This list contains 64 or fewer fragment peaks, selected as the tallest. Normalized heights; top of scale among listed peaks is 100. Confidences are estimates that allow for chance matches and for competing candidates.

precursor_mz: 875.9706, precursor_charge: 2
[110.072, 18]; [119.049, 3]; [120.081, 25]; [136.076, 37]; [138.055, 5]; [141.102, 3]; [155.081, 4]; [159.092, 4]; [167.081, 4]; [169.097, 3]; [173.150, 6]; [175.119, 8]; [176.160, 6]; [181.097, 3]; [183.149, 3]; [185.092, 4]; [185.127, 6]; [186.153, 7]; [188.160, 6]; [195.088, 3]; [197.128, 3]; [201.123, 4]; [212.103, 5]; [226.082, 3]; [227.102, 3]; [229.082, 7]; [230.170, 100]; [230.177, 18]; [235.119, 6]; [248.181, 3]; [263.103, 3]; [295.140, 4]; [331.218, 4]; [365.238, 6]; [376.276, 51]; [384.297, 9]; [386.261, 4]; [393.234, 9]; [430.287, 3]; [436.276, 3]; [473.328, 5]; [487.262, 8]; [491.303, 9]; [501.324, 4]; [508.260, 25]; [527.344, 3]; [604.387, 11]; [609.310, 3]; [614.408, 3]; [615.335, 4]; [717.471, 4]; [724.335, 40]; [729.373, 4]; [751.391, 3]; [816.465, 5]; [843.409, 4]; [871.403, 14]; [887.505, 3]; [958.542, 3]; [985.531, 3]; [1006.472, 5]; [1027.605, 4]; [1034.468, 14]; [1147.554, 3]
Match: (tmt)-YDTDFYILDK(tmt) - 0.99
Formula: C77[13C]8H125N13[15N]2O24; Bonds covered: 9 of 9; Precursor neutral mass: 1749.927 Da
Marked peaks:
230.170	whole tag
376.276	y1
724.335	b4
136.076	immonium Y
508.260	b2
120.081	immonium F
871.403	b5
1034.468	b6
604.387	y3
491.303	y2
393.234	b1
365.238	a1
1006.472	a6
717.471	y4
1027.605	y6
843.409	a5
263.103	int. DF
609.310	b3
1147.554	b7

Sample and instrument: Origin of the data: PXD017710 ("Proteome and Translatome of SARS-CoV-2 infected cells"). Sample organism: Homo sapiens. Sample details: run type: fraction series; material: cells; fraction: 3. The proteins underwent trypsin digestion. Instrument: Q Exactive HF, HCD.